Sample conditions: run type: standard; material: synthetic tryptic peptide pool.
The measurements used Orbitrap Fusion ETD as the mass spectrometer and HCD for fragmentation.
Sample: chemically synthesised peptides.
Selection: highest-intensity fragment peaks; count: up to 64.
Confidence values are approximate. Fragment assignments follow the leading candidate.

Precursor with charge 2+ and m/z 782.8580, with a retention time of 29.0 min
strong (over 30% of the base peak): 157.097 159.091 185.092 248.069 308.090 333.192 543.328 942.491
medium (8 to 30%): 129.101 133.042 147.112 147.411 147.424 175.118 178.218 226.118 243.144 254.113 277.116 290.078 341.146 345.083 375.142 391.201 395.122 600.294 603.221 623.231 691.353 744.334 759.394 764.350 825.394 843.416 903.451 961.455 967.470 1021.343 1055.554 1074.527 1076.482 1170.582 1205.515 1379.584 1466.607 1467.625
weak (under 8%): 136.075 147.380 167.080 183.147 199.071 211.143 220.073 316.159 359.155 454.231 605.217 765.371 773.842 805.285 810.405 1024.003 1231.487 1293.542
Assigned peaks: y2 308.09, y3 395.12, y5 623.23, b2 243.14, b5 600.29, b7 744.33, b8 843.42, b9 942.49, b10 1055.55, b11 1170.58, y2-H2O 290.08, y5-H2O 605.22, b2-NH3 226.12, b8-H2O 825.39, prec-H2O 2+ 773.84, DGSV internal 359.16, C(cam) immonium 133.04
Potential peptides:
  NKIEDGSVVLDSC[Carbamidomethyl]E (prob. 98%)
Mods: carbamidomethylation on C13
Calculated mass: 1563.7087 Da
Cleavages seen: 8 of 13
Precursor neutral mass: 1563.701 Da